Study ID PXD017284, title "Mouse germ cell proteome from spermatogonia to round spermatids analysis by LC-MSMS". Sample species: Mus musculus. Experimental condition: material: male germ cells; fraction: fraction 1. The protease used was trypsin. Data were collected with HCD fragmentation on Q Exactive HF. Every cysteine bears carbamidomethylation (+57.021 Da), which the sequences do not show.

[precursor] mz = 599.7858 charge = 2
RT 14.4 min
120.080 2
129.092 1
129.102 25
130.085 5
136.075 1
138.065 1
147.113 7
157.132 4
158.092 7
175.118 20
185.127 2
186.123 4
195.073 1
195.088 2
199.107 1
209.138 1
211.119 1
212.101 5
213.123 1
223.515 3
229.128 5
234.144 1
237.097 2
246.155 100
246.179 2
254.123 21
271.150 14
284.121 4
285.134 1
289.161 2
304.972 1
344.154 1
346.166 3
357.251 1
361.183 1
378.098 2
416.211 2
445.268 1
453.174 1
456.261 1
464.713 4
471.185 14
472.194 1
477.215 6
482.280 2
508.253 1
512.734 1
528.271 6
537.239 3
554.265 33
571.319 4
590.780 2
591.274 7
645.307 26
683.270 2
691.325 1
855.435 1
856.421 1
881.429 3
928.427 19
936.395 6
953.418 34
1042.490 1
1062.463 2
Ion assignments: [(120.080, "F immonium"), (158.092, "y(1)-NH3"), (175.118, "y(1)"), (229.128, "y(2)-NH3"), (246.155, "y(2)"), (254.123, "b(2)-NH3"), (271.150, "b(2)"), (284.121, "int. PAD"), (285.134, "int. HF"), (344.154, "y(3)-NH3"), (346.166, "b(6)^2+"), (361.183, "y(3)"), (464.713, "y(8)^2+"), (477.215, "b(8)^2+"), (508.253, "y(4)"), (512.734, "b(9)^2+"), (537.239, "b(5)-NH3"), (554.265, "b(5)"), (590.780, "precursor-H2O^2+"), (591.274, "precursor-NH3^2+"), (645.307, "y(5)"), (683.270, "int. PADHFD"), (691.325, "b(6)"), (928.427, "y(8)"), (936.395, "b(8)-NH3"), (953.418, "b(8)")]
Best match: NRPADHFDAR
Confidence in the match: 0.99
Modified residues: none; Calculated monoisotopic mass: 1197.5639 Da; Error: -5.7 ppm; Bonds covered: 6 of 9; Precursor neutral mass: 1197.557 Da; Termini: one end was not made by the enzyme